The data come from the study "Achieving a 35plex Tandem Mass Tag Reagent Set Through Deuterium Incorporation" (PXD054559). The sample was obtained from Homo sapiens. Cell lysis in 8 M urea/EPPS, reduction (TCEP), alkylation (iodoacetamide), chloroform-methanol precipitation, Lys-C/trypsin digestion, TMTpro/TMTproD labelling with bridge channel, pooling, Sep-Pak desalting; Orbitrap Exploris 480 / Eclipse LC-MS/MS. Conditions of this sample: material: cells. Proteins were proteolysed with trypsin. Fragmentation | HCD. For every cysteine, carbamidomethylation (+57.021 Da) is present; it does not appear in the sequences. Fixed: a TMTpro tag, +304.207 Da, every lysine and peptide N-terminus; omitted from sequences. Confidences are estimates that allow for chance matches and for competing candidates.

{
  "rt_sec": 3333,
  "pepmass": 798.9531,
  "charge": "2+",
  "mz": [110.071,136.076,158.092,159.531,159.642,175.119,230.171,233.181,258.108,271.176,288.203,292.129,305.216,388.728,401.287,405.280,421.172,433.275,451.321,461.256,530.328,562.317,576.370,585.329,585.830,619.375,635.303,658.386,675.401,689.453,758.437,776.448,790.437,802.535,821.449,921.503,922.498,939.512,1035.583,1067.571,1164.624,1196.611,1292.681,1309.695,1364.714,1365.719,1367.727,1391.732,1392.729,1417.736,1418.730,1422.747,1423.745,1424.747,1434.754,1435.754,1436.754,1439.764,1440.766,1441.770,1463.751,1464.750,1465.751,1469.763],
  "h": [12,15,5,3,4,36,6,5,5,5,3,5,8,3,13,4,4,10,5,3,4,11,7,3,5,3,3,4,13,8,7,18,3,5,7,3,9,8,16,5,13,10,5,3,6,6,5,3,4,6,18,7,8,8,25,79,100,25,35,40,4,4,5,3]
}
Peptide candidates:
1. QELTYQELLR (prob. 0.99)
Modified residues: only the fixed ones
Molecular formula: C65[13C]7H118N16[15N]2O22
Monoisotopic mass: 1595.8844 Da
Bond coverage: 9 of 9
Protein's organism: Homo sapiens
Fragment matches:
175.119: y1
288.203: y2
401.287: y3
530.328: y4
658.386: y5
821.449: y6
922.498: y7
1035.583: y8
1164.624: y9
433.275: b1
562.317: b2
675.401: b3
776.448: b4
939.512: b5
1067.571: b6
1196.611: b7
1309.695: b8
158.092: y1-NH3
271.176: y2-NH3
758.437: b4-H2O
921.503: b5-H2O
1292.681: b8-NH3
405.280: a1
790.437: p-NH3++
421.172: int. YQE
136.076: immonium Y
305.216: intact tag